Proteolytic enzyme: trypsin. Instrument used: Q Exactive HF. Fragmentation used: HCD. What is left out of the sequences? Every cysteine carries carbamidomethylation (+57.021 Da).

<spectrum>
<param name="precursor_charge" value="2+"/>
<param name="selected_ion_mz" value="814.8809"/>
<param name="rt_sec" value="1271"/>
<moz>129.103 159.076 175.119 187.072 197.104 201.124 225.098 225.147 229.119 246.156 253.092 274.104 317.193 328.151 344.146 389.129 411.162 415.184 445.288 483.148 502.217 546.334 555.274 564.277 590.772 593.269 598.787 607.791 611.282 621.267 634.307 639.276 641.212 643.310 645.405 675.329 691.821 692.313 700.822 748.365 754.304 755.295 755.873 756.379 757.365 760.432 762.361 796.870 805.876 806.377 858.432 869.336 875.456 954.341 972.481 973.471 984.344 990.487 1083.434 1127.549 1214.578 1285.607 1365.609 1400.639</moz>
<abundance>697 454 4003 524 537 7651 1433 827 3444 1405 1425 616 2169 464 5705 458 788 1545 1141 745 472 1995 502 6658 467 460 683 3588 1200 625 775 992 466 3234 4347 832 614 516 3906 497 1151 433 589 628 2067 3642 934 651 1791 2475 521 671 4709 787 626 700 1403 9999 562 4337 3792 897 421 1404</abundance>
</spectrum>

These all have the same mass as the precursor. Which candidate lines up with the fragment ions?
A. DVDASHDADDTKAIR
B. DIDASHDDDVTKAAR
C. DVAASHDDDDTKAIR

DIDASHDDDVTKAAR, choice B.

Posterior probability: 99%
Fragment matches:
  159.076 int. AS
  175.119 y1+
  187.072 int. DA
  197.104 int. SH-CO
  201.124 a2+
  225.098 int. SH
  229.119 b2+
  246.156 y2+
  253.092 int. HD
  274.104 int. DAS
  317.193 y3+
  344.146 b3+
  411.162 int. DASH
  415.184 b4+
  445.288 y4+
  483.148 int. HDDD
  502.217 b5+
  546.334 y5+
  555.274 y10-H2O++
  564.277 y10++
  598.787 y11-H2O++
  607.791 y11++
  611.282 a6+
  621.267 b6-H2O+
  634.307 y12-H2O++
  639.276 b6+
  643.310 y12++
  645.405 y6+
  691.821 y13-H2O++
  692.313 b13++
  700.822 y13++
  748.365 y14-H2O++
  754.304 b7+
  757.365 y14++
  760.432 y7+
  805.876 precursor-H2O++
  806.377 precursor-NH3++
  858.432 y8-NH3+
  869.336 b8+
  875.456 y8+
  972.481 y9-H2O+
  973.471 y9-NH3+
  984.344 b9+
  990.487 y9+
  1083.434 b10+
  1127.549 y10+
  1214.578 y11+
  1285.607 y12+
  1365.609 b13-H2O+
  1400.639 y13+